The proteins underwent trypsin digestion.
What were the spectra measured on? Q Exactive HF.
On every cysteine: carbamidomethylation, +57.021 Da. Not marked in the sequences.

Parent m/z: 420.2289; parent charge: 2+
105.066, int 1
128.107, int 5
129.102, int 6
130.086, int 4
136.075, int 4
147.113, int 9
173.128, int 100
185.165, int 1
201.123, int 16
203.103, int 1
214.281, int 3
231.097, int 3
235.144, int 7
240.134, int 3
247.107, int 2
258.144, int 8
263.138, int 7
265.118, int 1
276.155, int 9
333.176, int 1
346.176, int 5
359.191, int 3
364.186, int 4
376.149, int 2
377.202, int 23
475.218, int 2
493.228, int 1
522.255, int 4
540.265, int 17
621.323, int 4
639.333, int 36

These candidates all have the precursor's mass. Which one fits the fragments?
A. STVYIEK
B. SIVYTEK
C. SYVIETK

Which one? B, SIVYTEK. Count the b and y ions that match: 2 for A, 6 for B and 2 for C.

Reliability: near certain, 99%
Ion assignments:
  129.102 y1-H2O
  130.086 y1-NH3
  136.075 Y immonium
  147.113 y1
  173.128 a2
  201.123 b2
  203.103 internal TE-CO
  231.097 internal TE
  235.144 internal VY-CO
  247.107 internal YT-H2O
  258.144 y2-H2O
  263.138 internal VY
  265.118 internal YT
  276.155 y2
  346.176 internal VYT-H2O
  359.191 y3-H2O
  364.186 internal VYT
  377.202 y3
  493.228 internal VYTE
  522.255 y4-H2O
  540.265 y4
  621.323 y5-H2O
  639.333 y5